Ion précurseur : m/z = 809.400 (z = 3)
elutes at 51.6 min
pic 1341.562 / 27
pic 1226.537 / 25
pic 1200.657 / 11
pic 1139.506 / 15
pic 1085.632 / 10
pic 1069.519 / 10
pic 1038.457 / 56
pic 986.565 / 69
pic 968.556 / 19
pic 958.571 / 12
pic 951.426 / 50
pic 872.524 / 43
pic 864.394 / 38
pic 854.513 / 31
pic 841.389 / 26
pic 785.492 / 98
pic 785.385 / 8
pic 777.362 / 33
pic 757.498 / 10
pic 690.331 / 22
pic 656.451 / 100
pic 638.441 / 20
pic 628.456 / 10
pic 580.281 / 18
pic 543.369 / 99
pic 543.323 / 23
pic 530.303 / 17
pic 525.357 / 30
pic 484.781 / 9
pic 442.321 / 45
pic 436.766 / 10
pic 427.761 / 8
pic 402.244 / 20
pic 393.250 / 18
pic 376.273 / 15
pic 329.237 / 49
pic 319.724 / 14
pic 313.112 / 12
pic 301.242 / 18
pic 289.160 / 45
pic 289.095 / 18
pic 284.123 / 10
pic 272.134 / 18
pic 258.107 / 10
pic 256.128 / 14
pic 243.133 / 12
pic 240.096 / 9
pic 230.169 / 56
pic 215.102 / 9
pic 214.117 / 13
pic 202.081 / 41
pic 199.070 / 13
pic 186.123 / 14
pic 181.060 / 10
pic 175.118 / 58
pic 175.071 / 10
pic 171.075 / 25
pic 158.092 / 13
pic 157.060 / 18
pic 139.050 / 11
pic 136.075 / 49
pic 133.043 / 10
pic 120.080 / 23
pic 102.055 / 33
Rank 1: [TMT6plex]-VLTLESNVDSTSSSSC[Carbamidomethyl]QINR [firm]
Mods: a TMT 6/10/11-plex tag on the N-terminus and carbamidomethylation on C16 | Chemical formula: C95[13C]4H169N28[15N]O39S | Explained intensity: 79% | Bond coverage: 19 of 19 | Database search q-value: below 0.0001 | Protein: Striatin (Strn, O55106) | Species: Mus musculus | Precursor neutral mass: 2425.178 Da | Order not shown by the fragments: none
Fragment ions:
- 656.451: b4
- 543.369: b3
- 785.492: b5
- 986.565: b7
- 175.118: y1
- 1038.457: y9
- 230.169: whole tag
- 951.426: y8
- 329.237: b1
- 289.160: y2
- 442.321: b2
- 872.524: b6
- 202.081: SN internal
- 864.394: y7
- 102.055: imm(E)
- 777.362: y6
- 854.513: b6-18
- 525.357: b3-18
- 1341.562: y12
- 1226.537: y11
- 690.331: y5
- 638.441: b4-18
- 402.244: y3
- 968.556: b7-18
- 289.095: C[Carbamidomethyl]Q internal
- 301.242: a1
- 157.060: SS-18 internal
- 272.134: y2-17
- 530.303: y4
- 1139.506: y10
- 186.123: NV-28 internal
- 158.092: y1-17
- 214.117: NV internal
- 958.571: a7
- 243.133: LE internal
- 1200.657: b9
- 1085.632: b8
- 757.498: a5
- 628.456: a4
- 175.071: SS internal
- 133.043: imm(C(cam))
- 215.102: VD internal

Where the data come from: The biological source of the sample is Mus musculus. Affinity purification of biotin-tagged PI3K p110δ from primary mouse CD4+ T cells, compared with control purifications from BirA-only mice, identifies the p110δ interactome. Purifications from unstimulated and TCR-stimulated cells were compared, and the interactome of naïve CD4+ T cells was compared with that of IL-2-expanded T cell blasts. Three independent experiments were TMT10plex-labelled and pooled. enzyme=trypsin. MS instrument: Q Exactive Plus | fragmentation: HCD.